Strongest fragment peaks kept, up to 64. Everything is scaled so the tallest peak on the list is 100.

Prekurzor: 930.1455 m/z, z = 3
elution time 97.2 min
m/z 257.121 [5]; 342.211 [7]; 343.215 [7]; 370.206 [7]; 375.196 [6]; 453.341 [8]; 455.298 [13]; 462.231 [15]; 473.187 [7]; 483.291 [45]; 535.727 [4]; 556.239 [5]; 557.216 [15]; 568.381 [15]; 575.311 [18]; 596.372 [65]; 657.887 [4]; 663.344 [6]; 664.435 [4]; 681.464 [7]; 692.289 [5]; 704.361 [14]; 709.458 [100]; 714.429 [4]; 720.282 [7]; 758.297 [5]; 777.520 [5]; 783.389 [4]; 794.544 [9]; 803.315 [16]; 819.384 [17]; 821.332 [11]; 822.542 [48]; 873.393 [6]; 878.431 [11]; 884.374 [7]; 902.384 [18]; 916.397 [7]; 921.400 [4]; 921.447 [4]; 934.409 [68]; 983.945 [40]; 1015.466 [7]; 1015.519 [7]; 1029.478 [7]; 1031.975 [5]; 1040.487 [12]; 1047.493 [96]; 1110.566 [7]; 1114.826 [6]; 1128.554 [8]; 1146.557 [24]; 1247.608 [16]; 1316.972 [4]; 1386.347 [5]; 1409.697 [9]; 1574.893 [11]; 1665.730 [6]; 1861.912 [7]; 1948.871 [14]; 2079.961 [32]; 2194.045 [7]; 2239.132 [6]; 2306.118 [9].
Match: GGAALLILLPDASADYTVIDDEISAER, probability 0.99
Error: -1.1 ppm
Backbone bonds with an ion: 15 of 26
Source protein: Protein Z-dependent protease inhibitor-like (LOC113060409, A0A6P6LKL0)
Measured neutral mass: 2787.415 Da
Order taken from the database: G1-A4, P10-Y16, A25-R27
Ions assigned:
b(4) 257.121
a(5) 342.211
b(5) 370.206
y(3) 375.196
int(LLIL) 453.341
a(6) 455.298
y(4) 462.231
int(IDDE) 473.187
b(6) 483.291
int(PDASAD) 557.216
a(7) 568.381
y(5) 575.311
b(7) 596.372
a(8) 681.464
y(6) 704.361
b(8) 709.458
a(9) 794.544
y(7) 819.384
b(9) 822.542
y(8)-H2O 916.397
y(8) 934.409
y(18)(2+) 983.945
y(9)-H2O 1029.478
y(19)-NH3(2+) 1031.975
y(19)(2+) 1040.487
y(9) 1047.493
y(10)-H2O 1128.554
y(10) 1146.557
y(11) 1247.608
y(18)-H2O 1948.871
y(19) 2079.961
y(21) 2306.118

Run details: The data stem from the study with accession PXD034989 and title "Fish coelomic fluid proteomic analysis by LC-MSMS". The peptides come from proteins digested with trypsin. Mass spectrometer: timsTOF Pro.